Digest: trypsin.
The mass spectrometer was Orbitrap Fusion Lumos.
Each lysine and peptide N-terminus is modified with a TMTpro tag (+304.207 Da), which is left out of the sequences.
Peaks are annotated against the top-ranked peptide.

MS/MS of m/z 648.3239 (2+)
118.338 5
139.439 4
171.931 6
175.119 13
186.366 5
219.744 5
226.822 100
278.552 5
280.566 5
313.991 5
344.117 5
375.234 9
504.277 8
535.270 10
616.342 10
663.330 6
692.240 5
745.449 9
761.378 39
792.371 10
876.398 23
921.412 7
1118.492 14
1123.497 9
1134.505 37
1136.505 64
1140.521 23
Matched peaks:
- 175.12: y1 +R
- 375.23: y3 +TV
- 504.28: y4 +E
- 761.38: y6 +QE
- 876.40: y7 +D
- 535.27: b2 +DD
- 663.33: b3 +Q
- 792.37: b4 +E
- 921.41: b5 +E
Possible peptides:
1. DDQEETVR: near certain
Mods: only the fixed ones
Chemical formula: C46[13C]7H87N13[15N]2O22
Calculated monoisotopic mass: 1294.6326 Da
Error: +0.5 ppm
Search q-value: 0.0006